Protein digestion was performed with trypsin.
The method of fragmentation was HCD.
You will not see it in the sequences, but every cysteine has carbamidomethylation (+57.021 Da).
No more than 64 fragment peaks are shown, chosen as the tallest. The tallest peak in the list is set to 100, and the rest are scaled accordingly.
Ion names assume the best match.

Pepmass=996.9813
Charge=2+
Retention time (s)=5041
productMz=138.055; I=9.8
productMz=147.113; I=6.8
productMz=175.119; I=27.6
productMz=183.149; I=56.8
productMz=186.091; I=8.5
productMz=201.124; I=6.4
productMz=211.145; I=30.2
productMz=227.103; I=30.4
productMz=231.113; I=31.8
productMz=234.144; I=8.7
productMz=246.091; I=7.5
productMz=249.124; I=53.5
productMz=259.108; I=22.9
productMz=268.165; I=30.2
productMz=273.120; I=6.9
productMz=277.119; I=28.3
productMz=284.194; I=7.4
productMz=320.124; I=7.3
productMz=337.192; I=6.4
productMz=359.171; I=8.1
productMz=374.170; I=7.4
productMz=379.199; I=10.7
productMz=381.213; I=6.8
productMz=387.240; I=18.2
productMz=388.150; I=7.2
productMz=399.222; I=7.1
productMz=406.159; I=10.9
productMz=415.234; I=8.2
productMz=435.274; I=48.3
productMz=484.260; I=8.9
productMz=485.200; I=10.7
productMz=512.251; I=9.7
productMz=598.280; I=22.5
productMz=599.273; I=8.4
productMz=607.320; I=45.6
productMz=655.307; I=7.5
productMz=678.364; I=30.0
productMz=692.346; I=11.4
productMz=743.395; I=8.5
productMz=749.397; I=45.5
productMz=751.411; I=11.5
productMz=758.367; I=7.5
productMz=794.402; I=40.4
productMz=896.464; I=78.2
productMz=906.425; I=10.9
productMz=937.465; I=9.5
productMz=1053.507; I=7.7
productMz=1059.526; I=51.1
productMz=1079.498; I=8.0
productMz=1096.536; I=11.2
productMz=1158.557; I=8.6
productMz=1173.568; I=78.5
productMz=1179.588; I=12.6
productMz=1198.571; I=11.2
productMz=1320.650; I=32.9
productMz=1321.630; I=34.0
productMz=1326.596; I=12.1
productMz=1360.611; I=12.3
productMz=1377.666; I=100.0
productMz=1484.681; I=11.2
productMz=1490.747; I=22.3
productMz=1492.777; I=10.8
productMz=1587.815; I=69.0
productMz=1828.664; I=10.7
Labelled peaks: 175.119: y(1) | 435.274: y(3) | 607.320: y(5) | 678.364: y(6) | 749.397: y(7) | 896.464: y(8) | 1059.526: y(9) | 1173.568: y(10) | 1320.650: y(11) | 1377.666: y(12) | 1490.747: y(13) | 1587.815: y(14) | 794.402: y(14)(2+) | 277.119: b(2) | 406.159: b(3) | 259.108: b(2)-18 | 388.150: b(3)-18 | 485.200: b(4)-18 | 598.280: b(5)-18 | 655.307: b(6)-18 | 1079.498: b(9)-18 | 249.124: a(2) | 183.149: internal PL-28 | 211.145: internal PL | 227.103: internal EP | 268.165: internal PLG | 320.124: internal GDF | 374.170: internal FEP | 415.234: internal PLGF | 692.346: internal PLGFNY
First choice: EFEPLGFNYFAAGDFIR (near certain, 99%)
Mods: none | Formula: C96H129N21O26 | Monoisotopic mass: 1991.9418 Da | Share of listed intensity explained: 74% | Bonds covered: 13 of 16 | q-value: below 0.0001 | Neutral mass: 1991.948 Da